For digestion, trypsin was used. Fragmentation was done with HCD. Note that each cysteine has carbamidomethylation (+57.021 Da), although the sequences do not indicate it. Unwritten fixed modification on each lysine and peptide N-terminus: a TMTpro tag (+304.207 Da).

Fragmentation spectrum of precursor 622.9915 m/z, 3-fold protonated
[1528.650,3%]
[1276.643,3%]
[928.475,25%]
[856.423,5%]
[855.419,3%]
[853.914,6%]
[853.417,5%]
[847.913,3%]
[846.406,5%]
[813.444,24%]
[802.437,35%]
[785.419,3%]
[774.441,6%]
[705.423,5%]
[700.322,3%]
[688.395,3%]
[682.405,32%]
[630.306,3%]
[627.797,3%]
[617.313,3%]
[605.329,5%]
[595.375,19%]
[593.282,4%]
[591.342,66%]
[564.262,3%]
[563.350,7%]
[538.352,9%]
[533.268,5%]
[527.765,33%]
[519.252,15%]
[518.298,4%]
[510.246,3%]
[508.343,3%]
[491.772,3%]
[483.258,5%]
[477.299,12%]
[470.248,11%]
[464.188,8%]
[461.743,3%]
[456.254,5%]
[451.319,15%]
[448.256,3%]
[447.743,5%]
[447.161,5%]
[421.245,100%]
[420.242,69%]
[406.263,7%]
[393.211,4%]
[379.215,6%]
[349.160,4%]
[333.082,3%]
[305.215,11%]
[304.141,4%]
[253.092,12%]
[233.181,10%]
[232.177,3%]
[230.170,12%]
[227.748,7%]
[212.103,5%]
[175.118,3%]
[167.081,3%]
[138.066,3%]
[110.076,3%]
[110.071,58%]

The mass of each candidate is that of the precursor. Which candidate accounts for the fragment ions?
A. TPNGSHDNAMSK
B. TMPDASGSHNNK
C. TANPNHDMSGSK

C

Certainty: very strong
Identified fragments: immonium H (110.07), internal NP (212.10), internal HD (253.09), whole tag (305.22), internal PNH (349.16), b1 (406.26), y1 (451.32), b6-NH3++ (461.74), internal PNHD (464.19), b6++ (470.25), b2 (477.30), b7-NH3++ (519.25), b7++ (527.77), y7++ (533.27), y2 (538.35), a3 (563.35), b3 (591.34), b8++ (593.28), y3 (595.38), parent-NH3+++ (617.31), b9-H2O++ (627.80), y9-NH3++ (630.31), y4 (682.41), b4 (688.40), b11-NH3++ (700.32), a5 (774.44), b5-NH3 (785.42), b5 (802.44), y5 (813.44), y6 (928.48)